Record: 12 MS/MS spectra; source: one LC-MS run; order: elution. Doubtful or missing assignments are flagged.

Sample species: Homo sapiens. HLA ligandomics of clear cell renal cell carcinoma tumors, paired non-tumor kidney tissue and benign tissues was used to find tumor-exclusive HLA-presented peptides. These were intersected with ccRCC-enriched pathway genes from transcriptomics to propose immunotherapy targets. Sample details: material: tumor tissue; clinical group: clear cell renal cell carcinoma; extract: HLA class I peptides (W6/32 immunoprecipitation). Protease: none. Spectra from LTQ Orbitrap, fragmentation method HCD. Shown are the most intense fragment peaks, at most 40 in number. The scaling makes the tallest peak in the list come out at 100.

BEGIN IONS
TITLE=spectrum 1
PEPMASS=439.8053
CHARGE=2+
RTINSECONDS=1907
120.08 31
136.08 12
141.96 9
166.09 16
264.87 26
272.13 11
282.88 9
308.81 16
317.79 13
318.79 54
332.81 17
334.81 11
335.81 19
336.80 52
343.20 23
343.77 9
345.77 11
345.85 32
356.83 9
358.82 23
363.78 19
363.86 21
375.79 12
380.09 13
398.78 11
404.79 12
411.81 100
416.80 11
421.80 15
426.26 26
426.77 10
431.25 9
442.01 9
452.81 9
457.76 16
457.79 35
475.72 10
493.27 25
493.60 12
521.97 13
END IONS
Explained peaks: none
Possible peptides: no peptide assigned

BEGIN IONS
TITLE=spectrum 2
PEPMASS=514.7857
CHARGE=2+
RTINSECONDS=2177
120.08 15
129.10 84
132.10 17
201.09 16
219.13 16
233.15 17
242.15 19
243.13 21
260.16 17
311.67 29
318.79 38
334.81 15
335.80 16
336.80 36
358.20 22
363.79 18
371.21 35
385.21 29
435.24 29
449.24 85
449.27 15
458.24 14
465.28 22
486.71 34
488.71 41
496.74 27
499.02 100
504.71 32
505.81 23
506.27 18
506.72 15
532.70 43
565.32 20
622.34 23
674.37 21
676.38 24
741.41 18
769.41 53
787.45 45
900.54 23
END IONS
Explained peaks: imm. F at 120.08 | y1 at 132.10 | y2-H2O at 242.15 | y2-NH3 at 243.13 | y2 at 260.16 | b6²⁺ at 311.67 | b7²⁺ at 385.21 | b8²⁺ at 449.24 | precursor-NH3²⁺ at 506.27 | b5 at 565.32 | b6 at 622.34 | a7 at 741.41 | b7 at 769.41
Possible peptides: {"GRITHGFQL": "moderate"}
Looks chimeric with: KLLSKTPEL (2+, m/z 514.82): y3 at 358.20 | y6 at 674.37 | y7 at 787.45 | y8 at 900.54

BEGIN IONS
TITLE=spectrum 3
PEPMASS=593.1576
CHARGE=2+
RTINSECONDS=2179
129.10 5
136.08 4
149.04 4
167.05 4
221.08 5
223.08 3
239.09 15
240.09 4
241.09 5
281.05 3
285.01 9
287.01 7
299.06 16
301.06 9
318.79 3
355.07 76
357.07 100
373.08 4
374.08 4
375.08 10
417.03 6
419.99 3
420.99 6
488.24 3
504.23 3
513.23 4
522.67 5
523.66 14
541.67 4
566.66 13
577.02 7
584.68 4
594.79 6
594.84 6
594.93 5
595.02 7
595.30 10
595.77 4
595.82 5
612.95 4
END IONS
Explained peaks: none
Possible peptides: unidentified

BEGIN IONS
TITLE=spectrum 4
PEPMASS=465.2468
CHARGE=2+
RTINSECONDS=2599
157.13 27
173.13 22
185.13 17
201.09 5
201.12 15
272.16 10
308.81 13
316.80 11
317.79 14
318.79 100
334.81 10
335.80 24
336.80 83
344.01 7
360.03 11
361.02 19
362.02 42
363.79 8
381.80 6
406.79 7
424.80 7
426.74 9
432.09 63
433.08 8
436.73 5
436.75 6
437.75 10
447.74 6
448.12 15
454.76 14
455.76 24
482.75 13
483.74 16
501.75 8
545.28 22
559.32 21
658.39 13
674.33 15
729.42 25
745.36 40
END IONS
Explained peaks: a2 at 157.13 | b2 at 185.13 | y5 at 545.28 | y6 at 674.33 | y7 at 745.36
Possible peptides: {"ALAEGCPRL": "moderate"}

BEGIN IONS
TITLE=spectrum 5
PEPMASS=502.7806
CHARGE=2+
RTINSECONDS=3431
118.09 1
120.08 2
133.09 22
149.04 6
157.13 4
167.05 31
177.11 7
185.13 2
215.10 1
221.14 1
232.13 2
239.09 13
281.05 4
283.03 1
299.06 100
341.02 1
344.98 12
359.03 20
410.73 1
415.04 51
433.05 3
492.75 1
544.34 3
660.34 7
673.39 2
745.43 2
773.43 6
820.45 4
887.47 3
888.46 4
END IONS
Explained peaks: y1 at 118.09 | imm. F at 120.08 | y2-NH3 at 215.10 | y2 at 232.13 | b6 at 660.34 | a7 at 745.43 | b7 at 773.43 | b8 at 887.47
Possible peptides: {"LRFDGALNV": "strong"}
Calculated mass: 1003.5451 Da

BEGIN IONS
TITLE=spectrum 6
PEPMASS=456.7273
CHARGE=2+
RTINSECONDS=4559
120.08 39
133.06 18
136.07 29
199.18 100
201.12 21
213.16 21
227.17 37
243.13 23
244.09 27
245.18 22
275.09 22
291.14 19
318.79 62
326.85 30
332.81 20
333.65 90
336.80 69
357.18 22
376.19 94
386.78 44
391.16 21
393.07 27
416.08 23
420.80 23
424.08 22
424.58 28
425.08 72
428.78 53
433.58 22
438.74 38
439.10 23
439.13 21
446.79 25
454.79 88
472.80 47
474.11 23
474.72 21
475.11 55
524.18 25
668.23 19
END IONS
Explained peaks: none
Possible peptides: no reliable match

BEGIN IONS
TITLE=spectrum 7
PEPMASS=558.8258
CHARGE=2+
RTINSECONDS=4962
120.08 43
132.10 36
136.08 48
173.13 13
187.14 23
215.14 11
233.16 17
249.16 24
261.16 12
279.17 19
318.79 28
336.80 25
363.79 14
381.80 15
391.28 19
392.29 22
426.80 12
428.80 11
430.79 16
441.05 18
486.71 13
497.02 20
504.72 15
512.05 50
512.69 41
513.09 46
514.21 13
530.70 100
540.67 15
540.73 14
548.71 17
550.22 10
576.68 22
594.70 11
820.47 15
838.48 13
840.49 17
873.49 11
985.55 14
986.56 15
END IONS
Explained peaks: imm. F at 120.08 | y1 at 132.10 | imm. Y at 136.08 | a2 at 249.16 | y2-H2O at 261.16 | y2 at 279.17 | b7-H2O at 820.47 | b7 at 838.48 | y7 at 840.49 | b8 at 985.55 | b8 isotope at 986.56
Possible peptides: {"YLPHLTLFL": "moderate"}

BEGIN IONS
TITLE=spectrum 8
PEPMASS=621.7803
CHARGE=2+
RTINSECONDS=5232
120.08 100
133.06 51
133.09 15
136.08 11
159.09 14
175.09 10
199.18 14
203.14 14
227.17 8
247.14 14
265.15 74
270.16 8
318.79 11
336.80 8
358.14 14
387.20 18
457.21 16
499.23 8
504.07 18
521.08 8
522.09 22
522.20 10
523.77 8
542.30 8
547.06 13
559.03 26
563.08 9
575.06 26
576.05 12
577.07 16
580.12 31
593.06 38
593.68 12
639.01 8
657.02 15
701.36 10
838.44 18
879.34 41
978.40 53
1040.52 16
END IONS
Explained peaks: imm. F at 120.08 | y2-H2O at 247.14 | y2 at 265.15 | PME internal at 358.14 | PMEV internal at 457.21 | b4 at 522.20 | b7 at 879.34 | b8 at 978.40
Possible peptides: {"FMQDPMEVFV": "moderate"}

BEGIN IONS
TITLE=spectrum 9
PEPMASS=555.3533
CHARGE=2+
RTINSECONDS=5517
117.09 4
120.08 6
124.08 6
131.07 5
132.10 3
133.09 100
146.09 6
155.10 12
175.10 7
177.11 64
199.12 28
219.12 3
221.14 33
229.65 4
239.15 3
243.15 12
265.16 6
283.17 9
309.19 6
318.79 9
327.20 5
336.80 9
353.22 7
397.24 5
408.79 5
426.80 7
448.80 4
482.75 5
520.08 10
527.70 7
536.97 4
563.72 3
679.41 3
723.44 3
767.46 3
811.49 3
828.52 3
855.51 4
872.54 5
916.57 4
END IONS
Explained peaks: none
Possible peptides: unknown

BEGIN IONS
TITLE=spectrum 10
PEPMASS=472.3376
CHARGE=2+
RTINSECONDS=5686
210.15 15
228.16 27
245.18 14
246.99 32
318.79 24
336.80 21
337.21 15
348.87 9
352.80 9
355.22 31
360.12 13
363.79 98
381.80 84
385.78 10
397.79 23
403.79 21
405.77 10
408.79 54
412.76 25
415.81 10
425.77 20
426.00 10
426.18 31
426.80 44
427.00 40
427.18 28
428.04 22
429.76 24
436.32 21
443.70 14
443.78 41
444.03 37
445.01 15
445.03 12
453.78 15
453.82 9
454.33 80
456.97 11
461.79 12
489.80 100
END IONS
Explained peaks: none
Possible peptides: no peptide assigned

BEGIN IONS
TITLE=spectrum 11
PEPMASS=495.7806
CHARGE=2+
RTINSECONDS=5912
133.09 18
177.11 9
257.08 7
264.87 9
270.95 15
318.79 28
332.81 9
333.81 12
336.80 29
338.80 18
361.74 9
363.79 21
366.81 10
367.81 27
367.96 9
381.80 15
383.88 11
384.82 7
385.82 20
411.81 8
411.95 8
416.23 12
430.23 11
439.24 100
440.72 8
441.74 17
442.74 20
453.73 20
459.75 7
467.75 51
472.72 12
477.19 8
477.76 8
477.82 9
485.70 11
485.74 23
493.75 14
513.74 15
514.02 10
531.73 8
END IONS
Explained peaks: none
Possible peptides: no confident match

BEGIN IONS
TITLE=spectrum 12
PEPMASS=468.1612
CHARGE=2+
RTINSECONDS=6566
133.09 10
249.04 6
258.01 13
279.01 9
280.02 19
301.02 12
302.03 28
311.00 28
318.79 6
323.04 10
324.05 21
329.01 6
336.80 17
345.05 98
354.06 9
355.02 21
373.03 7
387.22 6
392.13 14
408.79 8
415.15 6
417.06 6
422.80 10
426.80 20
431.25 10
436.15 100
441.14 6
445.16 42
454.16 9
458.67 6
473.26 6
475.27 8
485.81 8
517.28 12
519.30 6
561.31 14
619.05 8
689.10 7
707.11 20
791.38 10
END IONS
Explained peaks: none
Possible peptides: no confident match